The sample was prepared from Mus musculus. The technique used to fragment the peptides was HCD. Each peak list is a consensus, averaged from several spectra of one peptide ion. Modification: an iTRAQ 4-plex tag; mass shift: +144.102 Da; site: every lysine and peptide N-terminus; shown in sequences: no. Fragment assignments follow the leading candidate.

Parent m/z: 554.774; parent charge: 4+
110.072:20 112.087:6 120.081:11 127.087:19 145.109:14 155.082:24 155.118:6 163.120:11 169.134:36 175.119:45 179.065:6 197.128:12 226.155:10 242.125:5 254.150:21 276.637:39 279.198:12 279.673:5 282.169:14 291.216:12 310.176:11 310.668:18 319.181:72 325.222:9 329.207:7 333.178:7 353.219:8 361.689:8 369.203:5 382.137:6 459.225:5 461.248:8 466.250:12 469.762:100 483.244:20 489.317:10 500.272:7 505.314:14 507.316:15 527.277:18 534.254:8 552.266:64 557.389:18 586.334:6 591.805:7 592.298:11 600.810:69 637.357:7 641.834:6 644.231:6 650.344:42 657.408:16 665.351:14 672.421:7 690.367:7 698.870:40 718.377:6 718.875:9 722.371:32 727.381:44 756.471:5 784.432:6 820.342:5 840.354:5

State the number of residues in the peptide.
Number of residues: 17.

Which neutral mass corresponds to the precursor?
Subtract 1.00728 from the m/z and multiply the result by 4: 2215.067 Da.

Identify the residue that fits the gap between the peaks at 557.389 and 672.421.
Observed difference: 115.032. Matching residue: aspartate (D). Residue mass: 115.027.

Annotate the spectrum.
| m/z | ion |
|---|---|
| 110.07 | imm. H |
| 112.09 | imm. R-17 |
| 120.08 | imm. F |
| 127.09 | internal GP-28 |
| 145.11 | intact tag |
| 155.08 | internal GP |
| 169.13 | internal PV-28 |
| 175.12 | y1 |
| 197.13 | internal PV |
| 242.13 | b3^2+ |
| 254.15 | internal GPV |
| 276.64 | b4-98^2+ |
| 279.20 | y4^2+ |
| 282.17 | b1 |
| 333.18 | b5-98^2+ |
| 361.69 | b6-98^2+ |
| 369.20 | b2 |
| 382.14 | internal DHE |
| 459.23 | internal PVFD |
| 461.25 | y7-17^2+ |
| 466.25 | y11^3+ |
| 469.76 | y7^2+ |
| 483.24 | b3 |
| 527.28 | y8^2+ |
| 552.27 | b4-98 |
| 557.39 | y4 |
| 591.81 | y9-18^2+ |
| 592.30 | y9-17^2+ |
| 600.81 | y9^2+ |
| 641.83 | y10-17^2+ |
| 650.34 | y10^2+ |
| 665.35 | b5-98 |
| 672.42 | y5 |
| 698.87 | y11^2+ |
| 718.38 | y12-18^2+ |
| 718.88 | y12-17^2+ |
| 722.37 | b6-98 |
| 727.38 | y12^2+ |
| 784.43 | y6-17 |
| 820.34 | b6 |

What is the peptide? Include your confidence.
HSNS(ph)LGPVFDHEDLLRR
Estimated confidence: 98%